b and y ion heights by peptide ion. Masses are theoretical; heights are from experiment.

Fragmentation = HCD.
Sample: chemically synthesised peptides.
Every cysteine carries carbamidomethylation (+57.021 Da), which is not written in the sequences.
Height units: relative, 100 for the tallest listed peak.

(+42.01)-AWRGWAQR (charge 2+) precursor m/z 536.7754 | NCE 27
[175.119] 100 [y(1)]
[617.315] 93 [y(5)]
[898.432] 81 [b(7)]
[770.373] 50 [b(6)]
[456.235] 32 [b(3)]
[699.336] 31 [b(5)]
[374.215] 22 [y(3)]
[300.134] 9 [b(2)]
[303.178] 9 [y(2)]
[387.212] 6 [y(6)^2]

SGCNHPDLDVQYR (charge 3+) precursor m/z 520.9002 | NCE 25
[708.820] 100 [y(11)^2]
[737.331] 92 [y(12)^2]
[466.241] 75 [y(3)]
[503.254] 38 [y(8)^2]
[565.309] 38 [y(4)]
[628.805] 35 [y(10)^2]
[145.061] 31 [b(2)]
[680.336] 31 [y(5)]
[498.696] 27 [b(9)^2]
[996.384] 27 [b(9)]
[338.182] 25 [y(2)]
[1005.500] 19 [y(8)]
[556.193] 17 [b(5)]
[175.119] 15 [y(1)]
[283.158] 15 [y(4)^2]
[571.783] 10 [y(9)^2]
[233.624] 8 [y(3)^2]
[384.640] 8 [b(7)^2]
[548.230] 8 [b(10)^2]
[768.273] 8 [b(7)]
[305.091] 6 [b(3)]
[793.420] 6 [y(6)]
[881.357] 6 [b(8)]
[278.600] 4 [b(5)^2]
[397.214] 4 [y(6)^2]
[908.447] 4 [y(7)]
[1095.452] 4 [b(10)]
[441.182] 2 [b(8)^2]

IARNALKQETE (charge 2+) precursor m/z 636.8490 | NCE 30
[767.489] 100 [b(7)]
[639.394] 99 [b(6)]
[512.799] 83 [b(9)^2]
[563.322] 66 [b(10)^2]
[448.277] 49 [b(8)^2]
[249.108] 39 [y(2)]
[895.547] 37 [b(8)]
[634.304] 29 [y(5)]
[148.060] 19 [y(1)]
[506.209] 19 [y(4)]
[526.310] 19 [b(5)]
[1024.590] 17 [b(9)]
[341.230] 11 [b(3)]
[580.307] 9 [y(10)^2]
[378.151] 8 [y(3)]
[185.128] 6 [b(2)]
[455.272] 6 [b(4)]
[747.388] 6 [y(6)]
[544.788] 5 [y(9)^2]
[384.248] 4 [b(7)^2]
[1088.569] 3 [y(9)]

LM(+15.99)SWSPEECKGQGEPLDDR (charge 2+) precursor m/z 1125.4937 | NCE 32
[615.310] 100 [y(5)]
[290.146] 92 [y(2)]
[1629.717] 82 [y(14)]
[986.454] 80 [y(9)]
[815.362] 50 [y(14)^2]
[261.127] 39 [b(2)]
[175.119] 36 [y(1)]
[801.374] 32 [y(7)]
[348.159] 31 [b(3)]
[1274.579] 31 [y(11)]
[1716.749] 29 [y(15)]
[858.878] 27 [y(15)^2]
[1114.549] 21 [y(10)]
[995.434] 20 [y(17)^2]
[1403.622] 19 [y(12)]
[929.432] 12 [y(8)]
[405.173] 9 [y(3)]
[744.352] 8 [y(6)]
[1532.665] 8 [y(13)]
[621.270] 7 [b(5)]
[951.918] 7 [y(16)^2]
[637.793] 5 [y(11)^2]
[518.257] 4 [y(4)]
[702.315] 4 [y(12)^2]
[766.836] 4 [y(13)^2]
[1902.829] 4 [y(16)]
[1989.861] 4 [y(17)]

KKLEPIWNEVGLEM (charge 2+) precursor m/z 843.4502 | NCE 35
[499.324] 100 [b(4)]
[150.058] 68 [y(1)]
[709.461] 62 [b(6)]
[1138.625] 56 [b(9)]
[1294.715] 53 [b(11)]
[279.101] 47 [y(2)]
[257.197] 44 [b(2)]
[569.816] 44 [b(9)^2]
[895.540] 41 [b(7)]
[647.861] 38 [b(11)^2]
[1237.694] 38 [b(10)]
[1009.583] 29 [b(8)]
[370.281] 24 [b(3)]
[505.295] 21 [b(8)^2]
[704.403] 21 [b(12)^2]
[596.377] 15 [b(5)]
[1407.799] 15 [b(12)]
[548.275] 9 [y(5)]
[619.351] 9 [b(10)^2]
[768.925] 9 [b(13)^2]
[392.185] 6 [y(3)]
[448.274] 3 [b(7)^2]
[449.206] 3 [y(4)]

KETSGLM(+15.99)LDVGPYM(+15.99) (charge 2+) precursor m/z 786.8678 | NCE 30
[483.191] 100 [y(4)]
[426.169] 82 [y(3)]
[166.053] 65 [y(1)]
[329.117] 32 [y(2)]
[1147.566] 27 [b(11)]
[1090.545] 25 [b(10)]
[991.477] 22 [b(9)]
[582.259] 14 [y(5)]
[616.330] 13 [b(6)]
[876.450] 10 [b(8)]
[763.365] 9 [b(7)]
[359.193] 6 [b(3)]
[622.813] 6 [b(12)^2]
[697.286] 5 [y(6)]
[1407.682] 5 [b(13)]
[258.145] 4 [b(2)]
[496.242] 4 [b(9)^2]
[810.370] 4 [y(7)]
[446.225] 3 [b(4)]
[574.287] 3 [b(11)^2]
[503.246] 2 [b(5)]
[704.345] 2 [b(13)^2]
[957.406] 2 [y(8)]
[382.186] 1 [b(7)^2]
[1244.619] 1 [b(12)]

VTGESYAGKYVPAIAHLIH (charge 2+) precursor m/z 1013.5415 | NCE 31
[156.077] 100 [y(1)]
[871.515] 97 [y(8)]
[822.923] 76 [b(16)^2]
[269.161] 73 [y(2)]
[1155.568] 55 [b(11)]
[879.465] 49 [b(17)^2]
[519.304] 45 [y(4)]
[1318.763] 38 [y(12)]
[1056.500] 35 [b(10)]
[1133.647] 35 [y(10)]
[382.245] 34 [y(3)]
[1507.779] 34 [b(15)]
[590.341] 33 [y(5)]
[936.007] 28 [b(18)^2]
[970.583] 24 [y(9)]
[1389.800] 19 [y(13)]
[201.123] 18 [b(2)]
[708.320] 16 [b(7)]
[387.187] 13 [b(4)]
[637.283] 13 [b(6)]
[703.425] 13 [y(6)]
[893.436] 13 [b(9)]
[1436.742] 11 [b(14)]
[718.875] 10 [b(14)^2]
[913.483] 10 [y(17)^2]
[754.393] 9 [b(15)^2]
[474.219] 8 [b(5)]
[662.333] 7 [b(13)^2]
[820.451] 7 [y(15)^2]
[964.007] 7 [y(18)^2]
[1261.742] 7 [y(11)]
[1323.658] 7 [b(13)]
[776.935] 5 [y(14)^2]
[1757.922] 5 [b(17)]
[258.145] 4 [b(3)]
[774.462] 4 [y(7)]
[1552.863] 4 [y(14)]
[1644.838] 4 [b(16)]
[578.288] 3 [b(11)^2]
[659.885] 2 [y(12)^2]

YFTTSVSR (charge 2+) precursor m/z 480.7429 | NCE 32
[650.347] 100 [y(6)]
[549.299] 27 [y(5)]
[797.415] 19 [y(7)]
[448.251] 17 [y(4)]
[311.139] 11 [b(2)]
[175.119] 6 [y(1)]
[262.151] 4 [y(2)]
[361.219] 4 [y(3)]
[412.187] 3 [b(3)]

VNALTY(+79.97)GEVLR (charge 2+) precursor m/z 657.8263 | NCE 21
[917.413] 100 [y(7)]
[285.156] 62 [b(3)]
[1030.497] 46 [y(8)]
[1101.534] 43 [y(9)]
[214.119] 37 [b(2)]
[816.365] 35 [y(6)]
[551.271] 29 [y(9)^2]
[398.240] 28 [b(4)]
[608.292] 24 [y(10)^2]
[573.336] 20 [y(5)]
[515.752] 11 [y(8)^2]
[288.203] 9 [y(2)]
[175.119] 8 [y(1)]
[499.287] 8 [b(5)]
[742.317] 7 [b(6)]
[387.271] 5 [y(3)]
[1027.450] 5 [b(9)]
[928.381] 4 [b(8)]
[459.210] 3 [y(7)^2]
[1140.534] 3 [b(10)]
[1215.577] 1 [y(10)]